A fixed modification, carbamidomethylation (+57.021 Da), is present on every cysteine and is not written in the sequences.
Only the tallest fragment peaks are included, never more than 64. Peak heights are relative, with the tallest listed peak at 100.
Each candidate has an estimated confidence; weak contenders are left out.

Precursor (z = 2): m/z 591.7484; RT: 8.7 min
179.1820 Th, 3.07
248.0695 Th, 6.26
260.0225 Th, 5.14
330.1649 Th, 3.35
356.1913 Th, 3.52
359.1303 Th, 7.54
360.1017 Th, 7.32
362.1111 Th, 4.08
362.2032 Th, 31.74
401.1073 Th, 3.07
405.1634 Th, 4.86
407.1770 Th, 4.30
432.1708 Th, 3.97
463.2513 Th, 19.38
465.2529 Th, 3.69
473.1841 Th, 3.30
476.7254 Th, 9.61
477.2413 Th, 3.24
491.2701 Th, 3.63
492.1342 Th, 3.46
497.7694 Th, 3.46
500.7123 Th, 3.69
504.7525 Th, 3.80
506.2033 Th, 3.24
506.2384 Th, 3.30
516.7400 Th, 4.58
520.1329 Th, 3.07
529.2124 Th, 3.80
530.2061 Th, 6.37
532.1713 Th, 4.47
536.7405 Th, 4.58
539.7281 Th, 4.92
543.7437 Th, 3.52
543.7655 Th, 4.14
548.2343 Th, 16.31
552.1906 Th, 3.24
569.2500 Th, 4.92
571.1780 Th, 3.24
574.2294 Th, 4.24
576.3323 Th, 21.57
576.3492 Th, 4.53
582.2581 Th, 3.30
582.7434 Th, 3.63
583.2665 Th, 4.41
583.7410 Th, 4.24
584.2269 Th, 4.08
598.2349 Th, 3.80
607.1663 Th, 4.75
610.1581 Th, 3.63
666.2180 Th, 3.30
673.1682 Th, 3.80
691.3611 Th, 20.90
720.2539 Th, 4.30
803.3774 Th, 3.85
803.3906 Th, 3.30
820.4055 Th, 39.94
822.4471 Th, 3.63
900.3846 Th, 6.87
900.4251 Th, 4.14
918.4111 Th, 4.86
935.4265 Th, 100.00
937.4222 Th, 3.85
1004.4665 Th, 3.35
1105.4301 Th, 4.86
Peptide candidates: {"SCDEDLTSQK": "99%"}
Intensity explained: 61%
Bond coverage: 7 of 9
Taxon: Homo sapiens
Precursor neutral mass: 1181.482 Da
Stretches of unproven order: S8-K10
Fragment assignments:
- y8, 935.4265
- y7, 820.4055
- y3, 362.2032
- y5, 576.3323
- y6, 691.3611
- y4, 463.2513
- y9 2+, 548.2343
- int. DED, 360.1017
- b2, 248.0695
- y8-NH3, 918.4111
- b5, 607.1663
- b6, 720.2539
- y7-NH3, 803.3774
- precursor-H2O 2+, 582.7434
- b4, 492.1342
- int. DLT, 330.1649
- int. DEDL, 473.1841
- int. CDED, 520.1329

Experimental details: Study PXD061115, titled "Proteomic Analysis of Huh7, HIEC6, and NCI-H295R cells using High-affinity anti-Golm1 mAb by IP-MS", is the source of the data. Species of origin: Homo sapiens. Immunoprecipitation coupled to mass spectrometry was used to find proteins interacting with Golm1 (GP73). A high-affinity anti-Golm1 monoclonal antibody or control IgG was used to pull down proteins from human cell line lysates, and proteins enriched in or exclusive to the Golm1 pull-down were considered putative partners. The digestion used trypsin. Instrument | Bruker Daltonics timsTOF series.